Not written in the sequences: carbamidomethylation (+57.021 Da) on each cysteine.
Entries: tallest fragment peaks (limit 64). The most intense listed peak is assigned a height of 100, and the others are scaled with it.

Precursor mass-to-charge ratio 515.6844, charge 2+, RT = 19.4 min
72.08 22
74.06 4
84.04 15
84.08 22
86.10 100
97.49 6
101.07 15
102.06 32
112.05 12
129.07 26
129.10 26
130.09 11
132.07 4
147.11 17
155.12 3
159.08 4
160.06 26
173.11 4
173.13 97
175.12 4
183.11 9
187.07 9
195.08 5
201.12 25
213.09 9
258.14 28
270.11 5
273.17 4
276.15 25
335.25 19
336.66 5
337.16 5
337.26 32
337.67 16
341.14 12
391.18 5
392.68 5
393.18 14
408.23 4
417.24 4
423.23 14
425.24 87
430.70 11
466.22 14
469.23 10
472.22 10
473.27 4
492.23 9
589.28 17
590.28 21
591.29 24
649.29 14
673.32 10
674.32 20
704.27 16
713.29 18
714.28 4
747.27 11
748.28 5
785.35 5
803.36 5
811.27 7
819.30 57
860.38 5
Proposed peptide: LDS(ph)DEDEK, probability 99%
Formula: C37H60N9O23P; Precursor error: +0.3 ppm; Explained intensity: 35%; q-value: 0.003; Protein: Protein IWS1 homolog (IWS1, G7NB48); Neutral mass: 1029.354 Da; Order not fixed by the main ion series: L1-E5
Ion assignments:
ion	m/z
immonium E-H2O	84.04
immonium K-NH3	84.08
immonium L/I	86.10
immonium E	102.06
y1-H2O	129.10
y1-NH3	130.09
y1	147.11
a2	201.12
y2-H2O	258.14
y2	276.15
y3	391.18
y6-H3PO4	704.27
y7-H3PO4	819.30

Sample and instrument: The study's record names Macaca mulatta and Rattus norvegicus. Sample conditions: material: dorsolateral prefrontal cortex; time: 15.5 years of age; age group: young; extract: heat-stable fraction, TiO2 phosphopeptide enrichment. The enzyme used for digestion was trypsin. Mass spectrometer used: Q Exactive.